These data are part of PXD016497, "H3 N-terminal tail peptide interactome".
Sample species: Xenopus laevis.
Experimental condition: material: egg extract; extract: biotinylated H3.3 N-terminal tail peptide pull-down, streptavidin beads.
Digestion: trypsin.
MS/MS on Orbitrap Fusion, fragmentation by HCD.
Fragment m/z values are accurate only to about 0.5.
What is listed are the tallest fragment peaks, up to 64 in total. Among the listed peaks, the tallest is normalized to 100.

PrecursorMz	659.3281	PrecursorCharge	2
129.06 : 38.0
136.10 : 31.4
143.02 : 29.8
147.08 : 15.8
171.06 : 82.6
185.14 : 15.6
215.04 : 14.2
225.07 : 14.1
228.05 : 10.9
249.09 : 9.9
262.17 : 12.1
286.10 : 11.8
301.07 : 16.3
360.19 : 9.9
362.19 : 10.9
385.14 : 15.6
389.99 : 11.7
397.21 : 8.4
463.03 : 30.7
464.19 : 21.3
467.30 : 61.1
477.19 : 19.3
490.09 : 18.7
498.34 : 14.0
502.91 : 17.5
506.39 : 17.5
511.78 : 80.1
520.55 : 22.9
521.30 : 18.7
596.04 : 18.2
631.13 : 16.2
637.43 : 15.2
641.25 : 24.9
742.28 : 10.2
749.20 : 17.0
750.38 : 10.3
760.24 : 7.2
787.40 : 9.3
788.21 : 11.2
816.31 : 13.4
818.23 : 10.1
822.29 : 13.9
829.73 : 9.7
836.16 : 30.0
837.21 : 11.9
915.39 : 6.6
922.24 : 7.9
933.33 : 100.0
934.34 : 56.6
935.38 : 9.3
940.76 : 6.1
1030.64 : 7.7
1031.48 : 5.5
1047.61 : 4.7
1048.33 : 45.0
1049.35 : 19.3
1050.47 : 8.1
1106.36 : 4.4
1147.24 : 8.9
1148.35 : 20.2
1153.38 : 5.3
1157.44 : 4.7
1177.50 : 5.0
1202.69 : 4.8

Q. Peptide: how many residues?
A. It contains 13 residues.

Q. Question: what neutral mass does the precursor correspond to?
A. The value is 1316.642 Da, the product of (m/z − 1.00728) and 2.

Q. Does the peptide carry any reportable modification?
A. None.

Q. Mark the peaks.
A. 129.06 y1-H2O, 143.02 a2, 147.08 y1, 171.06 b2, 362.19 y4, 385.14 b4, 467.30 y9++, 490.09 y5, 749.20 y7, 750.38 y7 13C, 818.23 y8-H2O, 836.16 y8, 837.21 y8 13C, 915.39 y9-H2O, 933.33 y9, 934.34 y9 13C, 1048.33 y10, 1049.35 y10 13C, 1153.38 b12-H2O

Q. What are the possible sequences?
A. {"VAVDPSMQQSGAK": "99%"}

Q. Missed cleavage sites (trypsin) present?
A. Missed cleavages: none.

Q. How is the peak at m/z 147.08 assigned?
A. The peak at m/z 147.08 is assigned to y1, which represents the last residue (K), charge 1+.

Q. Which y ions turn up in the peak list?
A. y1, y4, y5, y7, y8, y9 and y10.

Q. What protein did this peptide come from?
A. Integrator complex subunit 12 (ints12, Q6DJM6), residues 423 to 435; number of other genes with the same peptide: 3.